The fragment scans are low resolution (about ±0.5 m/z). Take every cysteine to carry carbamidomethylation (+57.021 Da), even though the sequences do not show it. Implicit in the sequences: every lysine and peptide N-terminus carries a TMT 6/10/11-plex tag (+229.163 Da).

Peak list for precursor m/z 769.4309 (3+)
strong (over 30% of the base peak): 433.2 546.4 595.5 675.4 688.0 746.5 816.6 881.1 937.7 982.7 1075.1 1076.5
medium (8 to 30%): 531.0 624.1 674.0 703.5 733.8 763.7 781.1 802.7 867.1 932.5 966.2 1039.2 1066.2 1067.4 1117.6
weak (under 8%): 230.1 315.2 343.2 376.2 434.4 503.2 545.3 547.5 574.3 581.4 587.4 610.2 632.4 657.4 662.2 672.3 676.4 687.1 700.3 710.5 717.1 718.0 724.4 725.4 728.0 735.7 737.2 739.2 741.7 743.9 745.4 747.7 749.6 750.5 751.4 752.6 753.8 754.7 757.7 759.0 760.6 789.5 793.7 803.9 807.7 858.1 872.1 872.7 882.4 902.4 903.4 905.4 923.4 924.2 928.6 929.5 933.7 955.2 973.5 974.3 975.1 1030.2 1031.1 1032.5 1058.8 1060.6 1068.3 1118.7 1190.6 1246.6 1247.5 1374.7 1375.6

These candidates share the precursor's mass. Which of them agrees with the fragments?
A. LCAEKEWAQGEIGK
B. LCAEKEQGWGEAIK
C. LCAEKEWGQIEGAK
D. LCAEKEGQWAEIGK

(D)
b and y ions that find a matching peak: 24 for A, 21 for B, 21 for C and 27 for D.

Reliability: 99%
Ions assigned:
376.2 → y1
433.2 → y2
546.4 → y3
675.4 → y4
746.5 → y5
932.5 → y6
1117.6 → y8
802.7 → y10^2+
867.1 → y11^2+
902.4 → y12^2+
982.7 → y13^2+
343.2 → b1
503.2 → b2
574.3 → b3
703.5 → b4
595.5 → b6^2+
1374.7 → b8
688.0 → b8^2+
781.1 → b9^2+
816.6 → b10^2+
881.1 → b11^2+
937.7 → b12^2+
966.2 → b13^2+
657.4 → y4-18
315.2 → a1
531.0 → y7^2+ or b5^2+
624.1 → b7^2+ or y9^2+
763.7 → prec-18^3+
434.4 → y2 13C
547.5 → y3 13C
676.4 → y4 13C
747.7 → y5 13C
1118.7 → y8 13C
1375.6 → b8 13C